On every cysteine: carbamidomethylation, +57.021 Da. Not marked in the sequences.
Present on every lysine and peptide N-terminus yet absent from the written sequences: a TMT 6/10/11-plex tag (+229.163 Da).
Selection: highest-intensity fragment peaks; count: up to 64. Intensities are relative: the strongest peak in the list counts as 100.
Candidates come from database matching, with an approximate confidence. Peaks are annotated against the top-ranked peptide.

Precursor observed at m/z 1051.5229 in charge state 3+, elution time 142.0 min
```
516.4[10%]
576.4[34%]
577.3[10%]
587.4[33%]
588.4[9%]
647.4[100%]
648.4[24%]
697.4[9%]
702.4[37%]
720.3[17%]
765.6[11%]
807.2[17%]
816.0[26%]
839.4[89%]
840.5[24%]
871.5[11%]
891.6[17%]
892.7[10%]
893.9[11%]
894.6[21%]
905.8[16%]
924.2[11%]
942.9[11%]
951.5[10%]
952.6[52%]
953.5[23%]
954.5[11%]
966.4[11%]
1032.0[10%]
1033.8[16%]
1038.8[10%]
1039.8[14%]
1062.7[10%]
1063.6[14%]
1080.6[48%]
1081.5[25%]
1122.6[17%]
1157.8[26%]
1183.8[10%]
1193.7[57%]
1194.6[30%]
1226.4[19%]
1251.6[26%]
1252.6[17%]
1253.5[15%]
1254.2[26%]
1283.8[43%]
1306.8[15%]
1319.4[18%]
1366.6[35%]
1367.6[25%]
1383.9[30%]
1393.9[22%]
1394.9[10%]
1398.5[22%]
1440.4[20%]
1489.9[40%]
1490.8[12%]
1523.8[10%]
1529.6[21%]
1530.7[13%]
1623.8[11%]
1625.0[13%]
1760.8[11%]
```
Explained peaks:
y4: 516.4
b3: 576.4
b3 isotope: 577.3
y5: 587.4
y5 isotope: 588.4
b4: 647.4
b4 isotope: 648.4
y12(2+): 697.4
y6: 702.4
b12-H2O(2+): 807.2
b12(2+): 816.0
y7: 839.4
y7 isotope: 840.5
b13-H2O(2+): 871.5
b6: 891.6
b6 isotope: 892.7
b14(2+): 924.2
y16(2+): 951.5
y8: 952.6
y8 isotope: 953.5
y9-NH3: 1063.6
y9: 1080.6
y9 isotope: 1081.5
b8: 1122.6
b18(2+): 1157.8
y10: 1193.7
y10 isotope: 1194.6
b19(2+): 1226.4
b9: 1251.6
b9 isotope: 1252.6
b20(2+): 1283.8
y11: 1306.8
b21(2+): 1319.4
b10: 1366.6
b10 isotope: 1367.6
b22(2+): 1383.9
y12: 1393.9
y12 isotope: 1394.9
y24(2+): 1398.5
b23(2+): 1440.4
b24(2+): 1489.9
b11: 1529.6
b11 isotope: 1530.7
Peptide matches:
- QAFAPFCAEDYTESLLQLHDAEIVR | firm, 99%
Mods: only the fixed ones | Organism: Homo sapiens | Measured neutral mass: 3151.547 Da | Order not fixed by the main ion series: A2-F3, P5-F6, C7-A8

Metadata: organism=Homo sapiens. Proteolysis was carried out with trypsin. For these measurements the instrument was Orbitrap Fusion Lumos and fragmentation was done by CID. Fragment masses are of low resolution, good to about 0.5 m/z.